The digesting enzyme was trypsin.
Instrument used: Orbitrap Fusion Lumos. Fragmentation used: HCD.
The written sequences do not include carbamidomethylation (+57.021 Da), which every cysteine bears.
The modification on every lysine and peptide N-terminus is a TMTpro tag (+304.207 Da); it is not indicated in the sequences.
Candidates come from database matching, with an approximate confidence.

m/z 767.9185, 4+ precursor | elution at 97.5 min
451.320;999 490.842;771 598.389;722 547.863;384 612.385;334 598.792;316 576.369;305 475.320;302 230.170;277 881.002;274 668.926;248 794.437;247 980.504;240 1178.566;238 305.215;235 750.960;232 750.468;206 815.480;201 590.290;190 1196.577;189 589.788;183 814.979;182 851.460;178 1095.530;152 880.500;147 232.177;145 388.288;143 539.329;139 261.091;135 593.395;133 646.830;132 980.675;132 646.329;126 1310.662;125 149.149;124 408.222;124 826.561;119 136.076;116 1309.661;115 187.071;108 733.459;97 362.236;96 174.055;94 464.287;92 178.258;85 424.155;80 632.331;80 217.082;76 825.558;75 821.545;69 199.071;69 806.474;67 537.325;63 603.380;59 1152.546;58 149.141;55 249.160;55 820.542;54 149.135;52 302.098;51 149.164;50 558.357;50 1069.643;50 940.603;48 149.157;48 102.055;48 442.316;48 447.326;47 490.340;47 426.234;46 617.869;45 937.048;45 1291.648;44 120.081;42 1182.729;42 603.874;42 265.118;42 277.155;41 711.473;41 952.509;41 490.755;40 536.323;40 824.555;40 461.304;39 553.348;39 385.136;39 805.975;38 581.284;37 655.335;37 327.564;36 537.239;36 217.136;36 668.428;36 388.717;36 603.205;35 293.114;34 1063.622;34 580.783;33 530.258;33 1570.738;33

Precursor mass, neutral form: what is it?
By the relation M = (m/z − 1.00728) × 4, M is 3067.645 Da.

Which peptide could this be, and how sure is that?
GITW[+31.9898]GEDTLMEYLENPKK, strong

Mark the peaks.
451.320 is y1, 490.842 is y3^2+, 547.863 is y4^2+, 612.385 is y5^2+, 576.369 is b3, 475.320 is b2, 881.002 is y9^2+ isotope, 668.926 is y6^2+, 794.437 is b4, 980.504 is b6, 1178.566 is b8-H2O, 305.215 is intact tag, 815.480 is y8^2+ isotope, 1196.577 is b8, 814.979 is y8^2+, 851.460 is b5, 1095.530 is b7, 880.500 is y9^2+, 261.091 is int ME, 980.675 is y3, 1310.662 is b9 isotope, 136.076 is immonium Y, 1309.661 is b9, 187.071 is int GE, 362.236 is b1, 424.155 is int MEY, 217.082 is int DT, 199.071 is int DT-H2O, 806.474 is y8-NH3^2+, 603.380 is y5-H2O^2+, 249.160 is int YL-CO, 302.098 is int GED, 558.357 is b3-H2O, 102.055 is immonium E, 442.316 is y2^2+, 447.326 is a2, 937.048 is y10^2+, 1291.648 is b9-H2O, 603.874 is y5-NH3^2+, 265.118 is int EY-CO, 277.155 is int YL, 952.509 is a6, 805.975 is y8-H2O^2+, 327.564 is y3^3+, 537.239 is int LMEY, 293.114 is int EY

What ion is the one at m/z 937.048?
At m/z 937.048 the ion is y10^2+, which denotes the last 10 residues (LMEYLENPKK), charge 2+.